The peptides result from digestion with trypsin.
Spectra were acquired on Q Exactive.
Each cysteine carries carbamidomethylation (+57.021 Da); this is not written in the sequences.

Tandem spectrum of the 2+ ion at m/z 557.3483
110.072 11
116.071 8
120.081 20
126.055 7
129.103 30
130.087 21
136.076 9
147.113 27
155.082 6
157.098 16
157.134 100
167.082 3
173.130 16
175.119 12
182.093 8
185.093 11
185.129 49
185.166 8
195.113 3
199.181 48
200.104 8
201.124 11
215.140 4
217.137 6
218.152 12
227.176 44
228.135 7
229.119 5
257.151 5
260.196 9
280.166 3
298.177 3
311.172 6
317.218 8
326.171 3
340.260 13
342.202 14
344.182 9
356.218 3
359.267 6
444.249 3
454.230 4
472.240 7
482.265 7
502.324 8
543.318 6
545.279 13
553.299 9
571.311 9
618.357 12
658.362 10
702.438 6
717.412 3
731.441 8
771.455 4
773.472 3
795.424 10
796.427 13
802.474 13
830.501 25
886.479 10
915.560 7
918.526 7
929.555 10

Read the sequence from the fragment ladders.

With m/z 557.3483 and charge 2+, the precursor has a neutral mass of 1112.682 Da.

y series from the C-terminal end, starting value H2O + H+ (19.018):
y1 147.113: +128.095 = K
y2 260.196: +113.083 = L/I
y3 359.267: +99.071 = V
y4 502.324: +143.057 = E(+14.02)
y6 702.438: +200.114 = possibly L/I + S, or T + V (order not shown)
y7 773.472: +71.034 = A
y8 830.501: +57.029 = G
y9 929.555: +99.054 = V
How far from the last y ion to MH+? 184.13 = possibly A + L/I (order not shown)

Together the steps give [gap 184.13]VGA[gap 200.114]E[Methyl]VLK, with each open stretch written as its mass. Leu and Ile weigh the same, so both are written L.

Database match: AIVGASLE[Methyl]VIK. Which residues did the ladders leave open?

184.13 = AI (calculated 184.121)
200.114 = SL (calculated 200.116)
Whole peptide: calculated 1112.681 Da, measured 1112.682.

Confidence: strong
Assignments: 147.113 (y1+) | 260.196 (y2+) | 359.267 (y3+) | 502.324 (y4+) | 702.438 (y6+) | 773.472 (y7+) | 830.501 (y8+) | 929.555 (y9+) | 185.129 (b2+) | 129.103 (y1-H2O+) | 130.087 (y1-NH3+) | 157.134 (a2+) | 228.135 (int(VGA)) | 326.171 (int(SLE[Methyl]-H2O)) | 344.182 (int(SLE[Methyl])) | 356.218 (int(LE[Methyl]V))